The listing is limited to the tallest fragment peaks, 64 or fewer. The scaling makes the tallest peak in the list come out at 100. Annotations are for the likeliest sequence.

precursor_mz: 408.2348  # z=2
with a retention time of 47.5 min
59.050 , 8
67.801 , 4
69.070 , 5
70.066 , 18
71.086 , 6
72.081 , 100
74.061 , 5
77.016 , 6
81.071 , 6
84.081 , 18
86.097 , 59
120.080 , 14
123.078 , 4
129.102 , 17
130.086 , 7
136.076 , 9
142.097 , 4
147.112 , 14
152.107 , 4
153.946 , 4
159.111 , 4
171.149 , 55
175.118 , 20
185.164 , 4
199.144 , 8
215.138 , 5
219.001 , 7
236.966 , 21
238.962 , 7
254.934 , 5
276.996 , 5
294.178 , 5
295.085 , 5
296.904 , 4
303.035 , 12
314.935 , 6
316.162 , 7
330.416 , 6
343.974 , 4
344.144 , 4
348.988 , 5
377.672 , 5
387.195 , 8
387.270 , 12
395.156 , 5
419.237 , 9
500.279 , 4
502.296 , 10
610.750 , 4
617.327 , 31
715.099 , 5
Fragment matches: 175.12: y1, 387.27: y3, 502.30: y4, 617.33: y5, 199.14: b2, 171.15: a2, 344.14: internal DDL, 72.08: V immonium, 86.10: L/I immonium
Candidate sequences:
- VVDDLVR	secure
Modified residues: none; Precursor mass error: +0.2 ppm; Intensity explained: 50%; Backbone bonds with an ion: 4 of 6; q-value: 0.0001; Precursor neutral mass: 814.455 Da; Order not fixed by the main ion series: L5-V6

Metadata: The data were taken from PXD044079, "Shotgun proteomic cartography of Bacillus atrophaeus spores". The origin of the sample is Bacillus atrophaeus ATCC 9372. Sample details: strain: ATCC 9372; material: spores; extract: SDS-PAGE single band, trypsin digest. Digest: trypsin. The instrument was Q Exactive HF.